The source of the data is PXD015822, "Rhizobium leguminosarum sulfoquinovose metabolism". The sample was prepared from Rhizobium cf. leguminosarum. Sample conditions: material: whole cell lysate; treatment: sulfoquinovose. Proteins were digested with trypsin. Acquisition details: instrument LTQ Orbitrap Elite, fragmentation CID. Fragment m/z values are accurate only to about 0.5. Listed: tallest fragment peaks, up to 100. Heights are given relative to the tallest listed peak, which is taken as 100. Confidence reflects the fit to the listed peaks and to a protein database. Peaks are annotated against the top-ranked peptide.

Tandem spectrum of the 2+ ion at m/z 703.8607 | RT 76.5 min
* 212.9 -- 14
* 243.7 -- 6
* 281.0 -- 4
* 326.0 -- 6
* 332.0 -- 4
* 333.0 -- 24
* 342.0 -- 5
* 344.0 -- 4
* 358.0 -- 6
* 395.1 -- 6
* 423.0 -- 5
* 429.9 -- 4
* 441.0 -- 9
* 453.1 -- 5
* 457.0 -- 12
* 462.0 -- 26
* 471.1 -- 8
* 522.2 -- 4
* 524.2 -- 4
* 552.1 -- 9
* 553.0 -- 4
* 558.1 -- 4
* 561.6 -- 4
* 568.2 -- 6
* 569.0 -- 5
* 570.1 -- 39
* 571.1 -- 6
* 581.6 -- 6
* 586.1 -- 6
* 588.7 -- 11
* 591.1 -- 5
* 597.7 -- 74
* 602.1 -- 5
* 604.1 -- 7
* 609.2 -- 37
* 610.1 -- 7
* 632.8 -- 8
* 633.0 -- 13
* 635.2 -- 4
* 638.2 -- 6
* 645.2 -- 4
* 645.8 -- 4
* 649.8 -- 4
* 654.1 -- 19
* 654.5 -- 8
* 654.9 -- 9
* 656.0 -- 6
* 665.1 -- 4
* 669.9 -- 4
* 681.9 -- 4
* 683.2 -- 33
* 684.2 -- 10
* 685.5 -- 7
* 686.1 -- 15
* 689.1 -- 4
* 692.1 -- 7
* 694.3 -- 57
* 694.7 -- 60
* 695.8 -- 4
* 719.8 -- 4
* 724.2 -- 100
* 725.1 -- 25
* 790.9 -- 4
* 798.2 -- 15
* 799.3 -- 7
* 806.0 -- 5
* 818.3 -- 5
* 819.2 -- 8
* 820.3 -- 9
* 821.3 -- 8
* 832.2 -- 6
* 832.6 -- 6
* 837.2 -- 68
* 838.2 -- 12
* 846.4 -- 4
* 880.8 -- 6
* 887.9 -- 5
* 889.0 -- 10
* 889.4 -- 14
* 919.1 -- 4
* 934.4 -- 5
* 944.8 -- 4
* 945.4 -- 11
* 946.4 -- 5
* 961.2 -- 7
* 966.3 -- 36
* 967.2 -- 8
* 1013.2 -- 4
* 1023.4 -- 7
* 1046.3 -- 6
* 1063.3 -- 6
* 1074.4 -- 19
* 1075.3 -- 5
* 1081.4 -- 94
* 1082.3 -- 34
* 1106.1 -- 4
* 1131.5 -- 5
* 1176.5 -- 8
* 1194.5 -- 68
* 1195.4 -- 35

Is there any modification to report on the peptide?
None to report.

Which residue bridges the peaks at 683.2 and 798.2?
Gap of 115.0 observed, consistent with residue mass 115.0 for aspartate (D).

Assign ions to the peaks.
333.0 -> y3, 462.0 -> y4, 609.2 -> y5, 724.2 -> y6, 837.2 -> y7, 966.3 -> y8, 1081.4 -> y9, 1194.5 -> y10, 597.7 -> y10 2+, 654.1 -> y11 2+, 212.9 -> b2, 326.0 -> b3, 441.0 -> b4, 570.1 -> b5, 683.2 -> b6, 798.2 -> b7, 945.4 -> b8, 1074.4 -> b9, 1131.5 -> b10, 591.1 -> y5-H2O, 819.2 -> y7-H2O, 820.3 -> y7-NH3, 1063.3 -> y9-H2O, 1176.5 -> y10-H2O, 588.7 -> y10-H2O 2+, 423.0 -> b4-H2O, 552.1 -> b5-H2O, 694.7 -> parent-H2O 2+, 571.1 -> b5 isotope, 610.1 -> y5 isotope, 684.2 -> b6 isotope, 725.1 -> y6 isotope, 799.3 -> b7 isotope, 838.2 -> y7 isotope, 946.4 -> b8 isotope, 967.2 -> y8 isotope, 1075.3 -> b9 isotope, 1082.3 -> y9 isotope, 1195.4 -> y10 isotope

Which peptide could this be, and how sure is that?
VLIDEIDFEGTR
Estimated confidence: secure, 99%

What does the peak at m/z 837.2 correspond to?
m/z 837.2 is labelled y7, which refers to the last 7 residues (IDFEGTR), charge 1+.